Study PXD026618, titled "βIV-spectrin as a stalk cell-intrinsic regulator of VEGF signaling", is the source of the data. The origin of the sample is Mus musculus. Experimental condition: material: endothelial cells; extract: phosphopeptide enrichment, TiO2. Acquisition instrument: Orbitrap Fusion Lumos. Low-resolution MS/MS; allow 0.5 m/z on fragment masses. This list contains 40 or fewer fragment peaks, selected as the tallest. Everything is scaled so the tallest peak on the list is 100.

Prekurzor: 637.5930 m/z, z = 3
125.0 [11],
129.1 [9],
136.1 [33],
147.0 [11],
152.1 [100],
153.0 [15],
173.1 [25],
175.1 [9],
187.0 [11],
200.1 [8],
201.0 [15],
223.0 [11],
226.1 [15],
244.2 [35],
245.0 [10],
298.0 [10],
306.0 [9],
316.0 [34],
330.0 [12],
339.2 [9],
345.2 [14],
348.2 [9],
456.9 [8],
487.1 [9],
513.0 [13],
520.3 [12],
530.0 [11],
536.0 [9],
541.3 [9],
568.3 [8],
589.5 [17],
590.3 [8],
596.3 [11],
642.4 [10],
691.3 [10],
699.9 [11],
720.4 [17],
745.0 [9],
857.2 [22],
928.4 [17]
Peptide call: S(+79.97)MDVDLNQAHMEDTPK
Match confidence: 0.99
PTMs: phosphorylation on S1
Chemical formula: C74H120N21O32PS2
Calculated monoisotopic mass: 1909.7587 Da
Measured neutral mass: 1909.757 Da
Stretches of unproven order: S1-V4, L6-Q8, M11-D13
Annotated peaks:
125.0 [11] [?],
129.1 [9] [y1-18],
136.1 [33] [?],
147.0 [11] [y1],
152.1 [100] [?],
153.0 [15] [?],
173.1 [25] [y3^2+],
175.1 [9] [?],
187.0 [11] [?],
200.1 [8] [?],
201.0 [15] [b2-98],
223.0 [11] [?],
226.1 [15] [y2-18],
244.2 [35] [y2],
245.0 [10] [?],
298.0 [10] [?],
306.0 [9] [?],
316.0 [34] [b3-98],
330.0 [12] [?],
339.2 [9] [?],
345.2 [14] [y3],
348.2 [9] [?],
456.9 [8] [?],
487.1 [9] [?],
513.0 [13] [b4],
520.3 [12] [?],
530.0 [11] [b5-98],
536.0 [9] [?],
541.3 [9] [?],
568.3 [8] [?],
589.5 [17] [?],
590.3 [8] [?],
596.3 [11] [b10^2+],
642.4 [10] [y11^2+],
691.3 [10] [?],
699.9 [11] [y12^2+],
720.4 [17] [y6],
745.0 [9] [?],
857.2 [22] [y7],
928.4 [17] [y8]